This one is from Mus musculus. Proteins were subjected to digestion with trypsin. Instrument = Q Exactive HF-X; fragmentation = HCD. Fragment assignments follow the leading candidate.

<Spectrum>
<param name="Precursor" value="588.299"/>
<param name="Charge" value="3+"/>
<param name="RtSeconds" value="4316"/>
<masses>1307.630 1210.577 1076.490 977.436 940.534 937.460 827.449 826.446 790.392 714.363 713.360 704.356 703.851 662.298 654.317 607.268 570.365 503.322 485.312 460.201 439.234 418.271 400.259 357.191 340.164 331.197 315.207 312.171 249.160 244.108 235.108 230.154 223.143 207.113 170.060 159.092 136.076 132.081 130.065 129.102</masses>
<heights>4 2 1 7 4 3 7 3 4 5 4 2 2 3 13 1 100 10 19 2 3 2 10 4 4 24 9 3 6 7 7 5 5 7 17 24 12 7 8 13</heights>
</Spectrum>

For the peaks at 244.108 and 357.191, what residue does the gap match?
Taking the difference yields 113.083, in agreement with leucine or isoleucine (L/I), residue mass 113.084.

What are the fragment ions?
129.10,y1-H2O
159.09,immonium W
244.11,b2
331.20,y3
357.19,b3
460.20,internal-KESD
654.32,y11(2+)
662.30,y6
703.85,y12(2+)
704.36,y12(2+)+i
790.39,y7
937.46,y8
1210.58,y10
1307.63,y11

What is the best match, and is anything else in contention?
WGLVPSWFKESDPSK
Reliability: confident

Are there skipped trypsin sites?
Count: 1. Location: after K9.

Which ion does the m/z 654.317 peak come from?
The signal at m/z 654.317 is annotated y11(2+): the last 11 residues (PSWFKESDPSK), charge 2+.

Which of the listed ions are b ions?
b2 and b3.

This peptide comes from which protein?
Abasic site processing protein HMCES (Hmces, Q8R1M0), residues 75 to 89.